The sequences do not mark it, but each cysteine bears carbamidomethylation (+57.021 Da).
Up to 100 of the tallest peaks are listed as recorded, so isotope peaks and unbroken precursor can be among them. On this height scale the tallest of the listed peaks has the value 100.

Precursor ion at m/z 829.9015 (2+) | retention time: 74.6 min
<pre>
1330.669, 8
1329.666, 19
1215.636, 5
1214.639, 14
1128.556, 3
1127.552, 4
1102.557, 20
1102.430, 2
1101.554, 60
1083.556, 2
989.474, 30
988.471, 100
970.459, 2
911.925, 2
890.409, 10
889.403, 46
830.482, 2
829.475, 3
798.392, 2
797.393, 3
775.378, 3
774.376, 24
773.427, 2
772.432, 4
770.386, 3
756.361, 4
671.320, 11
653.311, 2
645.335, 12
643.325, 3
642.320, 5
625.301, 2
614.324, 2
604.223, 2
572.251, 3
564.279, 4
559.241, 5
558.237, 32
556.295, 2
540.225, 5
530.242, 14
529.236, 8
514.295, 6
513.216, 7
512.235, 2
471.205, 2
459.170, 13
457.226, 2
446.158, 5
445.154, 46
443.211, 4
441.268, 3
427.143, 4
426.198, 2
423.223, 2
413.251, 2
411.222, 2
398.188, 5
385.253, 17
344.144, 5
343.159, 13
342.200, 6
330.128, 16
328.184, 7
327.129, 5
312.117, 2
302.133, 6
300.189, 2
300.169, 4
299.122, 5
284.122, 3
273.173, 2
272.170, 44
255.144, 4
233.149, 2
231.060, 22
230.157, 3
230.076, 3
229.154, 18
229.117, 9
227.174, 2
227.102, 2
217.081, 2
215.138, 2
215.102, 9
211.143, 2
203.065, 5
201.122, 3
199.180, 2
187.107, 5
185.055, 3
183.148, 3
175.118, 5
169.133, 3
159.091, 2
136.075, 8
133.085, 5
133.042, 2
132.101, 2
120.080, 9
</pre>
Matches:
* DDVDLIVDEMEIPR (almost certain, 99%)
Elemental formula: C70H115N17O27S
Calculated mass: 1657.7869 Da
Explained intensity: 78%
Bonds covered: 12 of 13
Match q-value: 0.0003
Source protein: Huntingtin-interacting protein K-like (LOC116295739, A0A6P8HVY0)
Location: 66-79
Neutral mass: 1657.788 Da
Stretches of unproven order: none
What each peak is: y1 175.118, internal IP-CO 183.148, internal DV-CO 187.107, internal LI-CO 199.180, internal DL-CO 201.122, a2 203.065, internal IP 211.143, internal DV 215.102, internal LI 227.174, internal DL 229.117, b2 231.060, y2-NH3 255.144, y2 272.170, y2 iso1 273.173, a3 302.133, b3-H2O 312.117, internal VDL 328.184, b3 330.128, internal DLI 342.200, internal VDE 344.144, y3 385.253, b4-H2O 427.143, internal VDLI 441.268, internal DVDL 443.211, b4 445.154, b4 iso1 446.158, internal IVDE 457.226, y4 514.295, a5 530.242, b5-H2O 540.225, b5 558.237, b5 iso1 559.241, a6 643.325, y5 645.335, b6-H2O 653.311, b6 671.320, y6-H2O 756.361, b7 770.386, y6 774.376, y6 iso1 775.378, y7 889.403, y7 iso1 890.409, y8-H2O 970.459, y8 988.471, y8 iso1 989.474, y9 1101.554, y9 iso1 1102.557, y10 1214.639, y10 iso1 1215.636, y11 1329.666, y11 iso1 1330.669

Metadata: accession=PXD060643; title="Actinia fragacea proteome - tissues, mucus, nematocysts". organism=Actinia fragacea. Conditions of this sample: extract: SDT buffer protein extract, trypsin digest. The digestion used trypsin. The mass spectrometer was Q Exactive HF.